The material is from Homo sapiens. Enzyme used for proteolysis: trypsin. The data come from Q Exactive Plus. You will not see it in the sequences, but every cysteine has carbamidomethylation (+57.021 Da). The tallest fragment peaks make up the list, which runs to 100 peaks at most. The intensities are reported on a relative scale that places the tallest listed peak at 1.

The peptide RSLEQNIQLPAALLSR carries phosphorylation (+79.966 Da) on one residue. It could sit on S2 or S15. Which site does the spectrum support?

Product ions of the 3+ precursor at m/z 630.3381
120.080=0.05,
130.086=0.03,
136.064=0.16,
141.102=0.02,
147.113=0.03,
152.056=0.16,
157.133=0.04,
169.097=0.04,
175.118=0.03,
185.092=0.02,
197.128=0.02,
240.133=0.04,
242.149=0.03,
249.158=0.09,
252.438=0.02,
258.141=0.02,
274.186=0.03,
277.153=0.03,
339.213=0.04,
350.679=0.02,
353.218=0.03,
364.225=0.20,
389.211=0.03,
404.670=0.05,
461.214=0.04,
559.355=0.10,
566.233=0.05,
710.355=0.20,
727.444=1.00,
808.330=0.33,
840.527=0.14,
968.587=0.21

The modification is on S2: RS(ph)LEQNIQLPAALLSR. y7 at 727.444, b6 at 808.330 and y9 at 968.587 will fit S2 but will not fit S15.

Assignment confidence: 99%
What each peak is: 141.102 = internal-PA-CO; 169.097 = internal-PA; 175.118 = y1; 240.133 = internal-PAA; 242.149 = internal-IQ; 339.213 = b3-H3PO4; 353.218 = internal-LPAA; 364.225 = y7²⁺; 404.670 = b6²⁺; 461.214 = b7²⁺; 559.355 = y5; 566.233 = b4; 710.355 = b6-H3PO4; 727.444 = y7; 808.330 = b6; 840.527 = y8; 968.587 = y9